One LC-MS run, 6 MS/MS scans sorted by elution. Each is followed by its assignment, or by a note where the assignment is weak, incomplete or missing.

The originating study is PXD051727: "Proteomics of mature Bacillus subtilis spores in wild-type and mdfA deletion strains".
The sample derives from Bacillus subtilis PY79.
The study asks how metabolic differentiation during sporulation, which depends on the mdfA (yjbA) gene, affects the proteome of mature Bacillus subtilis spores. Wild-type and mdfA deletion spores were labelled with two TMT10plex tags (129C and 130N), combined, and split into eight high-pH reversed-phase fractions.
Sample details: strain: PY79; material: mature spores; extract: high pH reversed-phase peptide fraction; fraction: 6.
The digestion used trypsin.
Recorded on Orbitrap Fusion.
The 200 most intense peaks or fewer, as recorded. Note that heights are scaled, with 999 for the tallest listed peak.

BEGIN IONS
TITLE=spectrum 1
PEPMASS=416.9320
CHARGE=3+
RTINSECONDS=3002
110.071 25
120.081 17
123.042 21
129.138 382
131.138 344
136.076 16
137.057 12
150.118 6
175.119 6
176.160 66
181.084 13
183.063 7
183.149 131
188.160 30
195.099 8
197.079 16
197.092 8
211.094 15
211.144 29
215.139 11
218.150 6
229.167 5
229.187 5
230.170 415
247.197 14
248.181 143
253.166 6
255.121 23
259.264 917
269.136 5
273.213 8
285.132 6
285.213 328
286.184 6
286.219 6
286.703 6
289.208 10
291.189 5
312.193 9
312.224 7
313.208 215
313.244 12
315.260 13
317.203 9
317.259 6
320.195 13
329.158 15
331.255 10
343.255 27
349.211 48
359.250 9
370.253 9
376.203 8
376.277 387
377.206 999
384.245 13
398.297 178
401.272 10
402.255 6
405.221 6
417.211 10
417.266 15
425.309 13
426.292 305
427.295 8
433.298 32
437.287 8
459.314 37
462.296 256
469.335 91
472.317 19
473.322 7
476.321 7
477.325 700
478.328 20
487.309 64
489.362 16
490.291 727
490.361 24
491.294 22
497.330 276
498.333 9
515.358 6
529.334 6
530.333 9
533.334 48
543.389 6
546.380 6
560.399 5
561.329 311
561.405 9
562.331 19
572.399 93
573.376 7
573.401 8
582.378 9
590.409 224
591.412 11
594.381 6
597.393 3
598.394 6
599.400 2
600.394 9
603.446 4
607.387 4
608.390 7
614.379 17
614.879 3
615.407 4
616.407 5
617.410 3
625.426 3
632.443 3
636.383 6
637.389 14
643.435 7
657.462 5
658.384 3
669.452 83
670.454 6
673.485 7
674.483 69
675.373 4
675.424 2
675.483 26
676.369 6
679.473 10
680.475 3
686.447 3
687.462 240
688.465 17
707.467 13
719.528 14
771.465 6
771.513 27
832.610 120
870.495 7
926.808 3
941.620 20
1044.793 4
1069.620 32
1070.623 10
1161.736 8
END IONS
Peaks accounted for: 129.138 is tag reporter; 131.138 is tag reporter; 183.149 is internal PL-CO; 211.144 is internal PL; 215.139 is internal LT; 230.170 is cleaved tag; 286.703 is y3-H2O^2; 312.193 is internal PLT; 349.211 is a1; 359.250 is y1-NH3; 376.277 is y1; 377.206 is b1; 426.292 is b2-CH4SO; 427.295 is b2-CH4SO isotope; 459.314 is y2-H2O; 462.296 is a2; 477.325 is y2; 478.328 is y2 isotope; 490.291 is b2; 491.294 is b2 isotope; 497.330 is b3-CH4SO; 498.333 is b3-CH4SO isotope; 533.334 is a3; 561.329 is b3; 562.331 is b3 isotope; 572.399 is y3-H2O; 573.401 is y3-H2O isotope; 590.409 is y3; 591.412 is y3 isotope; 594.381 is b4-CH4SO; 658.384 is b4; 669.452 is y4-H2O; 670.454 is y4-H2O isotope; 687.462 is y4; 688.465 is y4 isotope; 707.467 is b5-CH4SO; 771.465 is b5
Assignment: (tmt)-M(ox)LAPLTK(tmt) picked at isotope +1 (confidence 99%)
Modified residues: a TMT 6/10/11-plex tag on the N-terminus, oxidation on M1 and a TMT 6/10/11-plex tag on K7 | Theoretical neutral mass: 1246.7725 Da | Protein match: Probable inactive metalloprotease YmfF (ymfF, O31764) | Location: 33-39 | Order not fixed by the main ion series: none

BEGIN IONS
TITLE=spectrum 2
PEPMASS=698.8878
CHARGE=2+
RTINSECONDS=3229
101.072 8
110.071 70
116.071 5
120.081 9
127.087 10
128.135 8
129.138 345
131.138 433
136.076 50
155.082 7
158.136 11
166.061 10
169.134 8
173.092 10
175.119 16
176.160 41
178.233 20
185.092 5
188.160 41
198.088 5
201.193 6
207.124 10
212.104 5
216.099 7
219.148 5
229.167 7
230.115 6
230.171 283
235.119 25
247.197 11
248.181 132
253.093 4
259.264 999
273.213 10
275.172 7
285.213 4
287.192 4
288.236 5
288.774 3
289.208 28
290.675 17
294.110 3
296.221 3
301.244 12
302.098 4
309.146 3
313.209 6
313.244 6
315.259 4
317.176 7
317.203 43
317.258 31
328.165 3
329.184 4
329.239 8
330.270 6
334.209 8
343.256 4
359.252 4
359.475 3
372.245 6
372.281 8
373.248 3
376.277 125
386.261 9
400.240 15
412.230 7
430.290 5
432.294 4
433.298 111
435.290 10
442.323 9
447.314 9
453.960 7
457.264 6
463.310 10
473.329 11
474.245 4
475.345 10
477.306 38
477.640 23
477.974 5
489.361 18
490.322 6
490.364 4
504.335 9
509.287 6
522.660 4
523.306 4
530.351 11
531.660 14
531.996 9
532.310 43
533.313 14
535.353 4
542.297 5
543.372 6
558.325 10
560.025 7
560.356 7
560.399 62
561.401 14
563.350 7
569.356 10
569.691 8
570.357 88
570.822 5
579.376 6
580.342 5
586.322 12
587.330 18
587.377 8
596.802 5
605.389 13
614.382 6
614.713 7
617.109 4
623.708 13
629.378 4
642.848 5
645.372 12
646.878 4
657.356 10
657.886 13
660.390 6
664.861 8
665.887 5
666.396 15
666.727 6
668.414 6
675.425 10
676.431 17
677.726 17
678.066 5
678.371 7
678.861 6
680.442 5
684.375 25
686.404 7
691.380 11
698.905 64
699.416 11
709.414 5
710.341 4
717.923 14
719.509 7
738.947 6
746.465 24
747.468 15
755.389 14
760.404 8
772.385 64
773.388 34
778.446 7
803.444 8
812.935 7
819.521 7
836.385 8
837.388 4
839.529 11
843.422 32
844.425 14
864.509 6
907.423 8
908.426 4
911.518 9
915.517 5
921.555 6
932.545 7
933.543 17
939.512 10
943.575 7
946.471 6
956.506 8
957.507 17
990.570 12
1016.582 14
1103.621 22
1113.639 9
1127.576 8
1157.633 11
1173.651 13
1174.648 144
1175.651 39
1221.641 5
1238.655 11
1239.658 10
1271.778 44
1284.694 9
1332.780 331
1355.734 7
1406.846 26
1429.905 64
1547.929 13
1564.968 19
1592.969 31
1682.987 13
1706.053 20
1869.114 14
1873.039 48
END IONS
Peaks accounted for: 128.135 is tag reporter; 129.138 is tag reporter; 131.138 is tag reporter; 230.171 is cleaved tag; 289.208 is a1; 317.203 is b1; 359.252 is y1-NH3; 376.277 is y1; 400.240 is b2-CH4SO; 489.361 is y2; 490.364 is y2 isotope; 543.372 is y3-NH3; 560.399 is y3; 561.401 is y3 isotope; 586.322 is b3-CH4SO; 587.330 is b3-CH4SO isotope; 657.356 is b4-CH4SO; 666.396 is precursor-CH4SO^2; 675.425 is y4; 676.431 is y4 isotope; 746.465 is y5; 747.468 is y5 isotope; 772.385 is b5-CH4SO; 773.388 is b5-CH4SO isotope; 836.385 is b5; 837.388 is b5 isotope; 843.422 is b6-CH4SO; 844.425 is b6-CH4SO isotope; 907.423 is b6; 908.426 is b6 isotope; 915.517 is y6-NH3; 932.545 is y6; 933.543 is y6 isotope; 956.506 is b7-CH4SO; 957.507 is b7-CH4SO isotope
Assignment: (tmt)-SM(ox)WADAIK(tmt) picked at isotope +1 (confidence 65%)

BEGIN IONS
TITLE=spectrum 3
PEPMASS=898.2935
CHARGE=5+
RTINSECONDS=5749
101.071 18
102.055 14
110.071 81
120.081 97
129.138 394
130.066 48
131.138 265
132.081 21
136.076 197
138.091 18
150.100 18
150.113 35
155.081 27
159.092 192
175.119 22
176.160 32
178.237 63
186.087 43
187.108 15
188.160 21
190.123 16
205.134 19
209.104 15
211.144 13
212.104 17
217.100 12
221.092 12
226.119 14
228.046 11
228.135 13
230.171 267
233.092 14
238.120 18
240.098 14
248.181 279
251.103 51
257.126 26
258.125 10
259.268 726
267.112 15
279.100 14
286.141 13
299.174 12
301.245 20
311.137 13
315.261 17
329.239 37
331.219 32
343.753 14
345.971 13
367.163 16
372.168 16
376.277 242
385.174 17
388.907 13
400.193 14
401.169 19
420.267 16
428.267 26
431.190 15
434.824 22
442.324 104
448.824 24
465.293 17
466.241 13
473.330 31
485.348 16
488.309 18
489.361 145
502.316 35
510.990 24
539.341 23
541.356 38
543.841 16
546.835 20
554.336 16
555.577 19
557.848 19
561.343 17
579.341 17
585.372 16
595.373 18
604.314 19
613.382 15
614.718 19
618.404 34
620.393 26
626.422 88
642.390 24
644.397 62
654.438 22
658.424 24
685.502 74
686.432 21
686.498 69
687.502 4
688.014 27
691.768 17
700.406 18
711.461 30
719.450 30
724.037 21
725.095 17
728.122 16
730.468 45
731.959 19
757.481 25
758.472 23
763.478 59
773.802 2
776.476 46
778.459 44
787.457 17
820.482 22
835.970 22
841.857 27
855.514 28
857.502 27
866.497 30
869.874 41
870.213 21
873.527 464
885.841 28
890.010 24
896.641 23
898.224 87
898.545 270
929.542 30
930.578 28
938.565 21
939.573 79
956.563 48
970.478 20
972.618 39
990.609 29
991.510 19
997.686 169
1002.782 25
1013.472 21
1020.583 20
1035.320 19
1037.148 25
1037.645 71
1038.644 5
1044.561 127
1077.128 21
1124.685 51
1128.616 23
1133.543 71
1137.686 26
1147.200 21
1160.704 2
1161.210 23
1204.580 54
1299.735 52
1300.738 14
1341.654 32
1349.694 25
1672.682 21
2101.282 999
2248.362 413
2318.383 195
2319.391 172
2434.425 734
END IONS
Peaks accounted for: 101.071 is Imm-Q; 102.055 is Imm-E; 120.081 is Imm-F; 129.138 is tag reporter; 131.138 is tag reporter; 136.076 is Imm-Y; 155.081 is internal PG; 159.092 is Imm-W; 186.087 is internal GQ; 211.144 is internal PL; 221.092 is internal YG; 228.135 is internal NL; 230.171 is cleaved tag; 251.103 is internal N(deam)Y-CO; 257.126 is internal GQA; 258.125 is internal WA; 279.100 is internal N(deam)Y; 299.174 is internal ANL; 301.245 is a1; 329.239 is b1; 343.753 is b2^2; 372.168 is internal WAN; 376.277 is y1; 385.174 is internal PGTE; 428.267 is y6-H2O^2; 448.824 is b4^2; 466.241 is internal PPDR; 488.309 is b9^3; 489.361 is y2; 618.404 is y3; 620.393 is b13^3; 719.450 is y4; 731.959 is b9^2; 758.472 is y5-H2O; 773.802 is b17^3; 776.476 is y5; 855.514 is y6-H2O; 866.497 is b19^3; 873.527 is y6; 896.641 is b4; 956.563 is y7-CH4SO; 997.686 is b5; 1124.685 is b16^2; 2101.282 is b15; 2248.362 is b16; 2434.425 is b18
Assignment: (tmt)-VK(tmt)PLTPPDRPVLSIEFAN(deam)YGQAEWANLM(ox)PGTEIK(tmt) picked at isotope +1 (confidence 45%); else (tmt)-VK(tmt)PLTPPDRPVLSIEFANYGQAEWAN(deam)LM(ox)PGTEIK(tmt) picked at isotope +1 (confidence 15%); else (tmt)-VK(tmt)PLTPPDRPVLSIEFANYGQAEWANLM(ox)PGTEIK(tmt) picked at isotope +2 (confidence 15%)
The 1 Da shift has two readings: isotope or deamidation.

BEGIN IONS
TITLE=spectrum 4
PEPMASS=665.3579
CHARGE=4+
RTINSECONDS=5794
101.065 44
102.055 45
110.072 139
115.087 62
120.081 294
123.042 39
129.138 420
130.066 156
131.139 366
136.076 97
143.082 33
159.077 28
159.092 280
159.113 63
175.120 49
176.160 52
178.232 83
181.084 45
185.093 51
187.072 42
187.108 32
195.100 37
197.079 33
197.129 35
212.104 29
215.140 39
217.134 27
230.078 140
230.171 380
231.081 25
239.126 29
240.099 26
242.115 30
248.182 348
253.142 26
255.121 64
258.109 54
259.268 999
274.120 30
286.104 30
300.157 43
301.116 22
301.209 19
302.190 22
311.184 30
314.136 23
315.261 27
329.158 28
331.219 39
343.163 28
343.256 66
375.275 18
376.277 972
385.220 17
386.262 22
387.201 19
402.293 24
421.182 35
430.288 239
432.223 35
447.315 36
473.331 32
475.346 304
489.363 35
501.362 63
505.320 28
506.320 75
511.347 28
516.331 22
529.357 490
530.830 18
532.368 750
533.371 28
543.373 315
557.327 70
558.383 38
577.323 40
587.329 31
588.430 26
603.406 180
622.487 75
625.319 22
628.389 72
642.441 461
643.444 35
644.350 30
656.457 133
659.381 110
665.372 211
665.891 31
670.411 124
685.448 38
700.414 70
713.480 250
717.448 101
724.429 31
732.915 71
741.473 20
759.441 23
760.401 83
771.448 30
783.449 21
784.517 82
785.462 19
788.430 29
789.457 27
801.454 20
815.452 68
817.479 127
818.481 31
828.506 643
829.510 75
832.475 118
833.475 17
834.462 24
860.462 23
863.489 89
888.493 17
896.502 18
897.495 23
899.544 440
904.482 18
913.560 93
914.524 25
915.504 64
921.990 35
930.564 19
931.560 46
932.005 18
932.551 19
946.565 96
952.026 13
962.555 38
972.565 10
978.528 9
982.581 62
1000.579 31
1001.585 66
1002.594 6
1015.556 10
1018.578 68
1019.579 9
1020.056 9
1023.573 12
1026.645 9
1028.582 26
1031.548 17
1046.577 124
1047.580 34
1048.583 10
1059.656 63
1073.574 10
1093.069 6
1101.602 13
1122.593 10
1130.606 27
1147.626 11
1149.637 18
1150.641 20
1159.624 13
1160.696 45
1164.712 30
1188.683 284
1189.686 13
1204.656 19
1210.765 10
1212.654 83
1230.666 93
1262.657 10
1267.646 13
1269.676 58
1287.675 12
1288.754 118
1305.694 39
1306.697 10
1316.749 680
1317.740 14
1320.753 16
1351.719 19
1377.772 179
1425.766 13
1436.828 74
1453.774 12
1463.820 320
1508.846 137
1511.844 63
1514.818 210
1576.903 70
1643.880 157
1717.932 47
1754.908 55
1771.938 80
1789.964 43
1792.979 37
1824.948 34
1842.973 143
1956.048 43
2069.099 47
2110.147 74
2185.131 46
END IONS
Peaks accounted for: 120.081 is Imm-F; 129.138 is tag reporter; 131.139 is tag reporter; 159.077 is internal TG; 159.092 is Imm-W; 159.113 is internal SV-CO; 187.072 is internal AD; 187.108 is internal SV; 230.078 is internal DN; 230.171 is cleaved tag; 231.081 is internal DN isotope; 258.109 is internal ADA; 274.120 is internal WS; 300.157 is internal IAD; 301.116 is internal DNA; 315.261 is a1; 343.256 is b1; 376.277 is y1; 402.293 is a2; 430.288 is b2; 475.346 is y2; 501.362 is a3; 511.347 is b3-H2O; 529.357 is b3; 532.368 is y3; 533.371 is y3 isotope; 603.406 is y4; 642.441 is b4; 643.444 is b4 isotope; 713.480 is b5; 717.448 is y5; 815.452 is y6-NH3; 828.506 is b6; 829.510 is b6 isotope; 832.475 is y6; 833.475 is y6 isotope; 899.544 is b7; 914.524 is y7-NH3; 982.581 is b8-CH4SO; 1018.578 is y8; 1019.579 is y8 isotope; 1046.577 is b8; 1047.580 is b8 isotope; 1048.583 is b8 2nd isotope; 1147.626 is b9; 1204.656 is y9; 1230.666 is b10-H2O; 1287.675 is b11-H2O; 1305.694 is b11; 1306.697 is b11 isotope; 1351.719 is y10; 1824.948 is b15
Assignment: (tmt)-LSVIADAM(ox)TTGFWSVDNAGVK(tmt) picked at isotope +2 (confidence 99%)
Modified residues: a TMT 6/10/11-plex tag on the N-terminus, oxidation on M8 and a TMT 6/10/11-plex tag on K21 | Theoretical neutral mass: 2655.3984 Da | Protein match: Uncharacterized zinc-type alcohol dehydrogenase-like protein AdhB (adhB, O06012) | Location: 157-177 | Order not fixed by the main ion series: T10-G11, S14-V15

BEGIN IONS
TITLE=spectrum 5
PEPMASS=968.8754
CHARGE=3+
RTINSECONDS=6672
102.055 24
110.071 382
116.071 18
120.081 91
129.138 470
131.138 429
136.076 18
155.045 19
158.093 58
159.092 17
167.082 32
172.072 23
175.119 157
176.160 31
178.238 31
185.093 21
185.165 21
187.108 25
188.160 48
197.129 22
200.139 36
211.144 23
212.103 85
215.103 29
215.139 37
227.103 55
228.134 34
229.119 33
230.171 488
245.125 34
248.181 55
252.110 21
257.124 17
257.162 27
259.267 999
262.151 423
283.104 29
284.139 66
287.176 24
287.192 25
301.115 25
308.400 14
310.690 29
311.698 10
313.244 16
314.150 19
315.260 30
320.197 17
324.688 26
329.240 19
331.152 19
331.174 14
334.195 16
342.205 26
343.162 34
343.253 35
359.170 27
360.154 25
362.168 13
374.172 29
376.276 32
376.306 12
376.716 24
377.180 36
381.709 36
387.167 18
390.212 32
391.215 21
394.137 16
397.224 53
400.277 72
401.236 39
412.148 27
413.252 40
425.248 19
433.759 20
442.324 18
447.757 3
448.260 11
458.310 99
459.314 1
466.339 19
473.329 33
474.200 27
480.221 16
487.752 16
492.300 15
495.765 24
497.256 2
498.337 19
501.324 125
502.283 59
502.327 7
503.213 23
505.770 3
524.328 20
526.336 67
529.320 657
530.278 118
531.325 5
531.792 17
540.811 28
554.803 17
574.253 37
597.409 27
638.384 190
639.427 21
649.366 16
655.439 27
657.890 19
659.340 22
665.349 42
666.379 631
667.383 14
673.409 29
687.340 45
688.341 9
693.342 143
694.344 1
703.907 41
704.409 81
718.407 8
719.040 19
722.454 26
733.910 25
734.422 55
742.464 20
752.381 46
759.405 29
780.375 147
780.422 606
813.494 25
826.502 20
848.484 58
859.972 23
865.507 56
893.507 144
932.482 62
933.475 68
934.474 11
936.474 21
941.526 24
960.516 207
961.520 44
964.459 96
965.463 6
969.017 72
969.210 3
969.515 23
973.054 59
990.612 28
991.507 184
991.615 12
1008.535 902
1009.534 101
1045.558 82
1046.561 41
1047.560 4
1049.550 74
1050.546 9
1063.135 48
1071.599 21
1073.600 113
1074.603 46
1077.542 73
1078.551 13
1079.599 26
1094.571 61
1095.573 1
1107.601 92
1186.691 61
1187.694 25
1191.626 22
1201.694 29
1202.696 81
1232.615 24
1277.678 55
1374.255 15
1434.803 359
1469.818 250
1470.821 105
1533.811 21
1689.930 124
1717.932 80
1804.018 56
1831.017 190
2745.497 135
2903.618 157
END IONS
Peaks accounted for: 102.055 is Imm-E; 120.081 is Imm-F; 129.138 is tag reporter; 131.138 is tag reporter; 136.076 is Imm-Y; 158.093 is y1-NH3; 159.092 is Imm-W; 175.119 is y1; 230.171 is cleaved tag; 257.162 is y2-NH3; 287.192 is b1; 374.172 is internal PEF; 397.224 is internal PWI; 401.236 is b2; 458.310 is y4; 459.314 is y4 isotope; 502.283 is a3; 503.213 is internal PEFE; 530.278 is b3; 574.253 is internal PEFEA; 655.439 is internal PSIK(tmt); 665.349 is a4; 687.340 is internal PEFEAL; 688.341 is internal PEFEAL isotope; 693.342 is b4; 694.344 is b4 isotope; 734.422 is y6; 752.381 is a5; 780.375 is b5; 960.516 is y8; 961.520 is y8 isotope; 964.459 is b7; 965.463 is b7 isotope; 1049.550 is a8; 1050.546 is a8 isotope; 1073.600 is y9; 1074.603 is y9 isotope; 1077.542 is b8; 1078.551 is b8 isotope; 1186.691 is y10; 1187.694 is y10 isotope; 1434.803 is b9; 1469.818 is y12; 1470.821 is y12 isotope; 1689.930 is a11; 1717.932 is b11; 1831.017 is b12; 2903.618 is precursor
Assignment: (tmt)-GNEYSPSIK(tmt)PWILPEFEALVR picked at isotope +1 (confidence 99%)
Modified residues: a TMT 6/10/11-plex tag on the N-terminus and a TMT 6/10/11-plex tag on K9 | Theoretical neutral mass: 2902.5999 Da | Protein match: Bacilliredoxin reductase Bdr (bdr, P50736) | Location: 189-209 | Order not fixed by the main ion series: P6-S7, P10-W11, P14-E15, F16-E17, A18-V20

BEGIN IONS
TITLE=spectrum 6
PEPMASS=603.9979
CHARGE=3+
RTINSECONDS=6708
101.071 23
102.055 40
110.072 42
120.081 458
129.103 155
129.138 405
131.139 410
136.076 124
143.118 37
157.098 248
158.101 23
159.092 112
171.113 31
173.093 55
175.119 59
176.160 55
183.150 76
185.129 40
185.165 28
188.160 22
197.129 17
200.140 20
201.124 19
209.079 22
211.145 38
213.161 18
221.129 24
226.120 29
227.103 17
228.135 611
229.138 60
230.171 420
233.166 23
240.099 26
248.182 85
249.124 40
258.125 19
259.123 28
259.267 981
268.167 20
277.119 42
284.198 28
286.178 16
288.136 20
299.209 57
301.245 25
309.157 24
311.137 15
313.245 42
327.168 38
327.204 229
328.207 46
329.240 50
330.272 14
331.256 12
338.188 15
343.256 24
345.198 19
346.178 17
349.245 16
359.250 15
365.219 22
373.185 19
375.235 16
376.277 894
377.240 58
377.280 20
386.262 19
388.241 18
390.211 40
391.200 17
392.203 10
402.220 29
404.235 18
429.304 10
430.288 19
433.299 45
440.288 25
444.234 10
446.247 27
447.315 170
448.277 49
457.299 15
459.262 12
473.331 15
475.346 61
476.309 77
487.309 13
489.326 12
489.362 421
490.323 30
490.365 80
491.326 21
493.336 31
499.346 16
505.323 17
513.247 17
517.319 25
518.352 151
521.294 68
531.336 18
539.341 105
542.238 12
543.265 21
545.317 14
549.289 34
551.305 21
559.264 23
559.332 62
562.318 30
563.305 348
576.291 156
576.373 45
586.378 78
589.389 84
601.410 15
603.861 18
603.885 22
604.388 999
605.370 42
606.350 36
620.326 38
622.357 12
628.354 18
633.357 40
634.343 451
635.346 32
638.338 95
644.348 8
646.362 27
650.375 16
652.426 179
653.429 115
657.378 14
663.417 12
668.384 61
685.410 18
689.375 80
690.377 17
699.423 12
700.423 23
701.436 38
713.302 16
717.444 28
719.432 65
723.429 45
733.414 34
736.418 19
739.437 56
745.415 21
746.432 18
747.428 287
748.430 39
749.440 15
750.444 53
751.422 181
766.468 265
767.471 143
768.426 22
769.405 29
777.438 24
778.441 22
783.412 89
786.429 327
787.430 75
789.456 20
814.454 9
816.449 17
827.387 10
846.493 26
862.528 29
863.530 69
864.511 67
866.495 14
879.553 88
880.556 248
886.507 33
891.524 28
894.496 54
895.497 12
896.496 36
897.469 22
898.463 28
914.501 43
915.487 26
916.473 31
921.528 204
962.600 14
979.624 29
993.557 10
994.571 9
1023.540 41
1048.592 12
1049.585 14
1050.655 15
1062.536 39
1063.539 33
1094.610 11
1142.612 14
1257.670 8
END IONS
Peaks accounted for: 102.055 is Imm-E; 120.081 is Imm-F; 129.138 is tag reporter; 131.139 is tag reporter; 159.092 is Imm-W; 175.119 is y1; 230.171 is cleaved tag; 349.245 is a1; 373.185 is y3-NH3; 377.240 is b1; 390.211 is y3; 448.277 is b2; 559.264 is y4-NH3; 563.305 is b3; 576.291 is y4; 606.350 is a4; 634.343 is b4; 635.346 is b4 isotope; 689.375 is y5; 690.377 is y5 isotope; 719.432 is a5; 747.428 is b5; 748.430 is b5 isotope; 749.440 is b5 2nd isotope; 769.405 is y6-NH3; 786.429 is y6; 787.430 is y6 isotope; 866.495 is a6; 894.496 is b6; 895.497 is b6 isotope; 897.469 is y7-H2O; 1023.540 is b7; 1062.536 is y8; 1063.539 is y8 isotope
Assignment: (tmt)-FAN(deam)AIFEPLWTNR picked at isotope +1 (confidence 90%)
Modified residues: a TMT 6/10/11-plex tag on the N-terminus and deamidation on N3 | Theoretical neutral mass: 1807.9460 Da | Protein match: Glucose-6-phosphate 1-dehydrogenase (zwf, P54547) | Location: 194-206 | Order not fixed by the main ion series: T11-N12